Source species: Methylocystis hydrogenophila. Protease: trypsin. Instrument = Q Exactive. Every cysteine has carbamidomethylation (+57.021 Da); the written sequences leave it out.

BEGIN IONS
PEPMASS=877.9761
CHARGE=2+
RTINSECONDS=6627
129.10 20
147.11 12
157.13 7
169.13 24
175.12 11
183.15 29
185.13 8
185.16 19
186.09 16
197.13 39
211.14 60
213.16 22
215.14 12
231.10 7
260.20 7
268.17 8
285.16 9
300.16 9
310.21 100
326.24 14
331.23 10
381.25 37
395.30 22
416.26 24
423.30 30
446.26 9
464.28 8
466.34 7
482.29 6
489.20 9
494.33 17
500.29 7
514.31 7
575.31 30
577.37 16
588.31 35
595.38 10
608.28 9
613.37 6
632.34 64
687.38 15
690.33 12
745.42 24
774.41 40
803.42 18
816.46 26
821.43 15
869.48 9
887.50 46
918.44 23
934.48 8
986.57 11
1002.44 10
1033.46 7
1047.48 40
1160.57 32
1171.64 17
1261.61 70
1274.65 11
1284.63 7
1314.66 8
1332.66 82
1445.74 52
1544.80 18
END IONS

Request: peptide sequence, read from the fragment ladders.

Given a precursor m/z of 877.9761 and a charge of 2+, the neutral mass equals 1753.938 Da.

Starting from water plus a proton (19.018), the y series reads from the C-terminus:
y1 147.11: +128.09 = K
y2 260.20: +113.09 = L/I
y3 331.23: +71.03 = A
y4 446.26: +115.03 = D
y6 690.33: +244.07 = maybe D + E, or M(+15.99) + P; order not shown
y7 803.42: +113.09 = L/I
y8 918.44: +115.02 = D
y9 1047.48: +129.04 = E
y10 1160.57: +113.09 = L/I
y11 1261.61: +101.04 = T
y12 1332.66: +71.05 = A
y13 1445.74: +113.08 = L/I
y14 1544.80: +99.06 = V
Step from the final y ion to the whole peptide (MH+): 210.14 = maybe L/I + P; order not shown

b series (read from the N-terminus; start 1.007, a proton):
b2 211.14: +210.13 = maybe L/I + P; order not shown
b3 310.21: +99.07 = V
b4 423.30: +113.09 = L/I
b5 494.33: +71.03 = A
b6 595.38: +101.05 = T

Reading, N- to C-terminus: <210.13>VLATLEDL<244.07>DALK (unresolved stretches are given as masses). Mass does not tell L from I, so L stands for either.

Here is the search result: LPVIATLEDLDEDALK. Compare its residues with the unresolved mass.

LP accounts for the 210.13 gap (calc. 210.137).
DE accounts for the 244.07 gap (calc. 244.070).
Its calculated mass is 1753.935 Da, and the precursor gives 1753.938.

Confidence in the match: confident, 99%
Assignments:
m/z 129.10: y1-H2O
m/z 147.11: y1
m/z 157.13: IA-CO internal
m/z 169.13: PV-CO internal
m/z 183.15: a2
m/z 185.13: IA internal
m/z 185.16: VI-CO internal
m/z 197.13: PV internal
m/z 211.14: b2
m/z 213.16: VI internal
m/z 215.14: TL internal
m/z 260.20: y2
m/z 300.16: DAL internal
m/z 310.21: b3
m/z 331.23: y3
m/z 381.25: PVIA internal
m/z 395.30: a4
m/z 423.30: b4
m/z 446.26: y4
m/z 466.34: a5
m/z 494.33: b5
m/z 577.37: b6-H2O
m/z 595.38: b6
m/z 690.33: y6
m/z 803.42: y7
m/z 821.43: y15²⁺
m/z 918.44: y8
m/z 1047.48: y9
m/z 1160.57: y10
m/z 1261.61: y11
m/z 1332.66: y12
m/z 1445.74: y13
m/z 1544.80: y14